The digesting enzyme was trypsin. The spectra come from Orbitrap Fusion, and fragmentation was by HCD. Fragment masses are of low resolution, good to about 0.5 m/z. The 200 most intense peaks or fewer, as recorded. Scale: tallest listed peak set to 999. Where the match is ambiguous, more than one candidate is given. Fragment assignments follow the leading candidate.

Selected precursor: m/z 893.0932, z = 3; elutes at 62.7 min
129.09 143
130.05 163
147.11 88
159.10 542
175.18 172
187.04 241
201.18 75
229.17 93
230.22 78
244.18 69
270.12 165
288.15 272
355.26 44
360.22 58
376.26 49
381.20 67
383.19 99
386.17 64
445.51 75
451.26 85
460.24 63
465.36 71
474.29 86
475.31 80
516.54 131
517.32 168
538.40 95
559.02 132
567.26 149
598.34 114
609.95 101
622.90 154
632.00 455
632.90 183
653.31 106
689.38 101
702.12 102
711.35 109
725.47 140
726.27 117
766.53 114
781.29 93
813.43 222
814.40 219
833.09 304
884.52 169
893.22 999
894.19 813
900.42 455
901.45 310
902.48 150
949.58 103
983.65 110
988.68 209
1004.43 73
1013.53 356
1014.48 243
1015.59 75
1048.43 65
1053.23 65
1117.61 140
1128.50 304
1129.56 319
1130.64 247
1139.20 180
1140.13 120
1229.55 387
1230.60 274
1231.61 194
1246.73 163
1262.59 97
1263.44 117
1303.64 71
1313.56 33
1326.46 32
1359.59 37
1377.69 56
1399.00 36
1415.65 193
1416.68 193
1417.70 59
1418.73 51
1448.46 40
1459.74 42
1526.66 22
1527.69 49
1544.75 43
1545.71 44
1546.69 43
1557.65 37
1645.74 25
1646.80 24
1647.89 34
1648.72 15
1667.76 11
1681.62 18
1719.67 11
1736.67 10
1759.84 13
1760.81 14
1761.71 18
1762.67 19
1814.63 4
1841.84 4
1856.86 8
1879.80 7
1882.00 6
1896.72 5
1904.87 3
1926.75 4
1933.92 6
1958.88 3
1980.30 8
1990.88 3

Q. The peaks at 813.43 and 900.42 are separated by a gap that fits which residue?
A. A difference of 86.99 is observed; it matches serine (S), residue mass 87.03.

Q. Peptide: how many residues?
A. A total of 22 residues.

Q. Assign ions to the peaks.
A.
mz,ion
175.18,y1 +R
451.26,y3 +YL
598.34,y4 +F
813.43,y6 +SQ
900.42,y7 +S
1013.53,y8 +L
1128.50,y9 +D
1229.55,y10 +T
1415.65,y11 +W
1544.75,y12 +E
1645.74,y13 +T
1759.84,y14 +N
1139.20,y18++
187.04,b2 +SV
201.18,b4++ +TI
538.40,b5 +H
653.31,b6 +D
781.29,b7 +Q
567.26,b10++ +HNT
1262.59,b11 +E
632.00,b11++
833.09,b14++ +WTD
1526.66,y12-H2O
1527.69,y12-NH3
383.19,b4-H2O
766.53,b13-H2O++
270.12,b3-H2O or y2-H2O
288.15,y2 or b3
159.10,W immonium
901.45,y7 isotope
1230.60,y10 isotope
1416.68,y11 isotope
1545.71,y12 isotope
1646.80,y13 isotope

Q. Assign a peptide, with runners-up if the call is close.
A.
  SVTIHDQHNTEWTDLSSQFYLR 99%

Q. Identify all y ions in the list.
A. y1, y3, y4, y6, y7, y8, y9, y10, y11, y12, y13, y14 and y18.

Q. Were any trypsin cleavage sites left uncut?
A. No missed cleavages.

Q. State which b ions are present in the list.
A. b2, b4, b5, b6, b7, b10, b11 and b14.